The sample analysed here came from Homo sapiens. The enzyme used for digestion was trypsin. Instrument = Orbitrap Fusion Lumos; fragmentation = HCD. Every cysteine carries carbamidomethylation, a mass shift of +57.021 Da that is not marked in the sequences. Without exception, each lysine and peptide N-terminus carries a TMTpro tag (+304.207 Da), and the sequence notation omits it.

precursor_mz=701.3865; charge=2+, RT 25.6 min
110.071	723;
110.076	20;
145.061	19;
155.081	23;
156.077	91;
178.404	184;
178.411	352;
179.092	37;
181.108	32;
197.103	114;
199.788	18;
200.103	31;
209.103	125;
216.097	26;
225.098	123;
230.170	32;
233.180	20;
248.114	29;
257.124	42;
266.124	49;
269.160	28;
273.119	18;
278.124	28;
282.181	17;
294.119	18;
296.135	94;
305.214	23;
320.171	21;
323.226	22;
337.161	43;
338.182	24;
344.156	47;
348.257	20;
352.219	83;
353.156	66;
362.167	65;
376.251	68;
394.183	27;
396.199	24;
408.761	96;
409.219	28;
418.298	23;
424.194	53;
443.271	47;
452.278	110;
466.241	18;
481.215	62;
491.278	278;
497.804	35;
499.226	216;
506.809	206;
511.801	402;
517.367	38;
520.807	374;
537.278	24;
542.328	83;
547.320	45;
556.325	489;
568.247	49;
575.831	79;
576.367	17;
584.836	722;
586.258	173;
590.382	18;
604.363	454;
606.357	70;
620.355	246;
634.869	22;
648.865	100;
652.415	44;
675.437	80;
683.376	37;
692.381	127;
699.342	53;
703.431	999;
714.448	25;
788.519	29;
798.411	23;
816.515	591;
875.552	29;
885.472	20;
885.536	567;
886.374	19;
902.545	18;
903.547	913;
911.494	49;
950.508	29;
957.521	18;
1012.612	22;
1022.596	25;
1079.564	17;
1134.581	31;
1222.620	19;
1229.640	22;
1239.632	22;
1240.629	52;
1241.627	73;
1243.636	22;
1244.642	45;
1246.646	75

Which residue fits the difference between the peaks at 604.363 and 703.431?
Gap 99.068: valine (V), residue mass 99.068.

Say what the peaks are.
110.071: Imm-H
145.061: y(2)-H2O
181.108: int HA-CO
197.103: int SH-CO
200.103: int AGA
209.103: int HA
216.097: y(3)-H2O
225.098: int SH
257.124: int AGAG
266.124: int HAG
273.119: y(4)-H2O
278.124: int SHA-H2O
296.135: int SHA
305.214: tag ion
320.171: int ISH-H2O
337.161: int HAGA
338.182: int ISH
344.156: y(5)-H2O
348.257: a(1)
353.156: int SHAG
362.167: y(5)
376.251: b(1)
409.219: int ISHA
481.215: y(6)-H2O
491.278: b(2)
499.226: y(6)
511.801: b(7)-H2O^2
520.807: b(7)^2
547.320: b(8)-H2O^2
556.325: b(8)^2
568.247: y(7)-H2O
575.831: b(9)-H2O^2
576.367: a(3)
584.836: b(9)^2
586.258: y(7)
604.363: b(3)
620.355: b(10)^2
648.865: b(11)^2
675.437: a(4)
692.381: p-H2O^2
699.342: y(8)
703.431: b(4)
788.519: a(5)
798.411: y(9)
816.515: b(5)
875.552: a(6)
885.536: b(6)-H2O
903.547: b(6)
911.494: y(10)
1022.596: b(7)-H2O

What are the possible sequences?
ADLVISHAGAGS (99%)

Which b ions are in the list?
b1, b2, b3, b4, b5, b6, b7, b8, b9, b10 and b11.

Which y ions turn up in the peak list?
y5, y6, y7, y8, y9 and y10.

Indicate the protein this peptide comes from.
UDP-N-acetylglucosamine transferase subunit ALG13 (ALG13, Q9NP73), residues 74 to 85.

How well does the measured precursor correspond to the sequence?
The expected m/z is 701.3865, making the error 0.0 ppm.